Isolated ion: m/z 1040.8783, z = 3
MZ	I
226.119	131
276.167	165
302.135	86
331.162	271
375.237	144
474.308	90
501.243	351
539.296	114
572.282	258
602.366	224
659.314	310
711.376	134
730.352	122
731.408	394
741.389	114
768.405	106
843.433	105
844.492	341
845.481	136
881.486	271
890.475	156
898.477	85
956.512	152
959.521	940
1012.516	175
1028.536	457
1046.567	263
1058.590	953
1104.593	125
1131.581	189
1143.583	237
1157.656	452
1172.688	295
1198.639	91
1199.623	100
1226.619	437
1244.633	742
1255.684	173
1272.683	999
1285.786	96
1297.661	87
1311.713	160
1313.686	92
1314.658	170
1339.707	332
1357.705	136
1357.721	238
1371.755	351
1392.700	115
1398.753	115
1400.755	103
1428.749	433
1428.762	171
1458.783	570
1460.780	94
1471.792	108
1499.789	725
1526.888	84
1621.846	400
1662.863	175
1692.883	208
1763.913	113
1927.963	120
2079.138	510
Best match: DRPGITAGLFDTLAAYSVDVVDIEQVVTR, very strong, 99%
Mods: none
Calculated mass: 3119.6139 Da
Precursor mass error: -0.3 ppm
Bonds covered: 21 of 28
Taxon: Streptomyces rimosus
Peak labels: 276.17 y2, 375.24 y3, 474.31 y4, 602.37 y5, 731.41 y6, 844.49 y7, 959.52 y8, 1058.59 y9, 1157.66 y10, 1272.68 y11, 1371.76 y12, 1458.78 y13, 1621.85 y14, 1692.88 y15, 1763.91 y16, 539.30 b5, 711.38 b7, 768.41 b8, 881.49 b9, 1143.58 b11, 1244.63 b12, 1357.71 b13, 1428.75 b14, 1499.79 b15, 1662.86 b16, 1226.62 b12-H2O, 1339.71 b13-H2O, 741.39 b15-H2O^2, 1400.76 a14, 1471.79 a15, 302.14 SVD internal

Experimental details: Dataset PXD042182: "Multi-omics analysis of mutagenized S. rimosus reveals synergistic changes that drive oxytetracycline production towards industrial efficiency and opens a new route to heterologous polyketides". Sampled organism(s): Streptomyces rimosus subsp. rimosus. Glass-bead lysis in ammonium bicarbonate, trifluoroethanol, DTT/iodoacetamide, trypsin digestion, SepPak cleanup; nanoLC C18 67 min gradient on Q Exactive Plus, data-dependent top 10 HCD; MaxQuant label-free quantification. Sample conditions: material: cells. Digestion of the proteins employed trypsin. Fragment m/z values are singly charged equivalents where a charge could be assigned, and as recorded otherwise.